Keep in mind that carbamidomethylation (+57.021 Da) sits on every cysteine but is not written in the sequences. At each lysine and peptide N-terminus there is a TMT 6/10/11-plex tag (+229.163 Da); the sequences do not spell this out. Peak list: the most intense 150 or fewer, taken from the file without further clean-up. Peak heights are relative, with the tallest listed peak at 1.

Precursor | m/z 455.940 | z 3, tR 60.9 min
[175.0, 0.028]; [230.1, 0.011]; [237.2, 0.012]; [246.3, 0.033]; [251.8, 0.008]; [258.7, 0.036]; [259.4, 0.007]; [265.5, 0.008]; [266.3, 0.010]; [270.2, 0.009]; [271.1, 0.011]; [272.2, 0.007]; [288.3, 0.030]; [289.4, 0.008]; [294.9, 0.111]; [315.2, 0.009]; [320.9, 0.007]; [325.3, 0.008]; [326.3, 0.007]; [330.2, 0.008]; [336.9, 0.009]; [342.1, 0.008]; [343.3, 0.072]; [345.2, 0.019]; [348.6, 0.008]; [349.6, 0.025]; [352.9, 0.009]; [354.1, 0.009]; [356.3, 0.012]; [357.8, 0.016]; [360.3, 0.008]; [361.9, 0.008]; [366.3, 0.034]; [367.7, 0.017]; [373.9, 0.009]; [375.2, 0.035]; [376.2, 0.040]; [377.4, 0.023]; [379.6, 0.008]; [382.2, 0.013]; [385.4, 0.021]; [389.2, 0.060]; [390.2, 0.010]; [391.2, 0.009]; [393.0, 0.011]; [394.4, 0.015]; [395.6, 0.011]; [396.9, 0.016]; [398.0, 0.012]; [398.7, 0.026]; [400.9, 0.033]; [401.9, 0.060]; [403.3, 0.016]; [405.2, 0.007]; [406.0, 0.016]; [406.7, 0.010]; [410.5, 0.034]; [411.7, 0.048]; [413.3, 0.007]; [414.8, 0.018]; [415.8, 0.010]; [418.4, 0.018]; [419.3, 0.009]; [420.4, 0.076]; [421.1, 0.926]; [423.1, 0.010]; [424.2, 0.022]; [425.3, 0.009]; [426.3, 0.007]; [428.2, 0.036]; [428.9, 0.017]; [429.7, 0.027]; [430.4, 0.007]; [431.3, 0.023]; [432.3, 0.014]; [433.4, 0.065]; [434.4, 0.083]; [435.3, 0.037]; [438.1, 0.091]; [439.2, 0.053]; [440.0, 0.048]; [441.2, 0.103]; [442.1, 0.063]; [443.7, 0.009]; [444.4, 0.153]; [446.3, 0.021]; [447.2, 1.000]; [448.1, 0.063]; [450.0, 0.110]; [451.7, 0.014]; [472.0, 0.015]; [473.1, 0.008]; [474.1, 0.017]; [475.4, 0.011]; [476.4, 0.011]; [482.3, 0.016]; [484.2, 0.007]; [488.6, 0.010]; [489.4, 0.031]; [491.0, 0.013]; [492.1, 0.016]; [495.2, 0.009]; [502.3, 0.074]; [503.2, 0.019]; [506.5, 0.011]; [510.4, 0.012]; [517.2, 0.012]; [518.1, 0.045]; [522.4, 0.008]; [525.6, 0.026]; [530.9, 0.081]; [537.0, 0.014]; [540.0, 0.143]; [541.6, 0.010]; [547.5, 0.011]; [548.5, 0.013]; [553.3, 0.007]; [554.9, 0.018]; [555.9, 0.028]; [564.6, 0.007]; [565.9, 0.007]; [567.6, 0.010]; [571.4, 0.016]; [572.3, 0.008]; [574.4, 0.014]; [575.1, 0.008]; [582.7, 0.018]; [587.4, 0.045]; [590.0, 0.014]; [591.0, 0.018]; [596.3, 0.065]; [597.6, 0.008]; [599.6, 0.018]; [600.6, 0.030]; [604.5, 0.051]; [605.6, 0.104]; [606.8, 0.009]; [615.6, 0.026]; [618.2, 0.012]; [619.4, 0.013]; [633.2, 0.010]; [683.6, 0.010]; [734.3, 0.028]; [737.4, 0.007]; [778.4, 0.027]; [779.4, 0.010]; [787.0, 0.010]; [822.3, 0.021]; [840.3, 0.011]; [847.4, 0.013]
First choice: SRDYLLTLR
How sure: 0.99
Modified residues: only the fixed ones
Molecular formula: C58[13C]4H105N16[15N]O17
Calculated monoisotopic mass: 1364.7979 Da
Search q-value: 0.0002
Species: Homo sapiens
Stretches of unproven order: S1-R2
Labelled peaks: 447.2 y7++, 540.0 b7++, 294.9 b3++, 450.0 precursor-H2O+++, 530.9 b7-H2O++, 502.3 y4, 389.2 y3, 489.4 b6++, 288.3 y2, 175.0 y1, 778.4 y6, 615.6 y5, 503.2 y4 iso1, 779.4 y6 iso1, 390.2 y3 iso1

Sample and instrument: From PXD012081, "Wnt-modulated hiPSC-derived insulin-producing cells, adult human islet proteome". Organism(s): Homo sapiens. Sample details: run type: fraction series; material: hiPSC-derived pancreatic endocrine cells and adult pancreatic islets (mixed in TMT pool); extract: basic pH reversed-phase peptide fraction. For digestion, trypsin was used. Fragmentation was carried out by CID, with Orbitrap Fusion as the instrument. Fragment tolerance: 0.5 m/z.